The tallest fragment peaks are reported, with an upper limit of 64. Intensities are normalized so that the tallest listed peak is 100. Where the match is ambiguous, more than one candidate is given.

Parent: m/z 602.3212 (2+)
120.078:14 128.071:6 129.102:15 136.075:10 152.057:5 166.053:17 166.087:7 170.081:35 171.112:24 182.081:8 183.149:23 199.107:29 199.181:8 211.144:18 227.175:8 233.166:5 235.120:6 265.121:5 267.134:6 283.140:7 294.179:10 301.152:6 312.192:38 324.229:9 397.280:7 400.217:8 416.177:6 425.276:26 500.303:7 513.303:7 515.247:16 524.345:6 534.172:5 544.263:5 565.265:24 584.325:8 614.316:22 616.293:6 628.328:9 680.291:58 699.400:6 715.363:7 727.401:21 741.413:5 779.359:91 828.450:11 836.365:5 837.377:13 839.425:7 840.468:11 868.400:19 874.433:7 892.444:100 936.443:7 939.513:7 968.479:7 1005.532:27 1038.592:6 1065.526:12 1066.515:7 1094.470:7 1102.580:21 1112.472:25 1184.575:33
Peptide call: TPILVDGKDVM(+15.99) (very high, 99%)
Elemental formula: C52H90N12O18S | Monoisotopic mass: 1202.6217 Da | Error: +5.1 ppm | Share of listed intensity explained: 62% | Bonds covered: 8 of 10 | From protein: Glucose-6-phosphate isomerase (GPI, P06744) | Observed mass: 1202.628 Da
Peak labels:
y1	166.05
a2	171.11
int(PI-CO)	183.15
b2	199.11
int(IL-CO)	199.18
int(PI)	211.14
int(IL)	227.18
y2	265.12
y5 2+	283.14
b3-H2O	294.18
int(DGK)	301.15
b3	312.19
int(PIL)	324.23
a4	397.28
int(VDGK)	400.22
int(DGKD)	416.18
b4	425.28
b5	524.35
y5	565.27
y6-CH4SO	616.29
y6	680.29
y7-CH4SO	715.36
y7	779.36
y8-CH4SO	828.45
y8-H2O	874.43
y8	892.44
b9	939.51
y9	1005.53
b10	1038.59
y10	1102.58

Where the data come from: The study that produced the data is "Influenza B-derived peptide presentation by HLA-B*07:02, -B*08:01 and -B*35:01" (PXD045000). The sample comes from Homo sapiens. Recorded for this sample: strain: C1R.B*35:01; material: B-lymphoblastoid cells; genotype: transfected with HLA-B*35:01; treatment: uninfected; extract: HLA class I peptides immunopurified with W6/32 antibody; fraction: pool 9. The experiment did not involve protease digestion of the sample. Instrument | Q Exactive.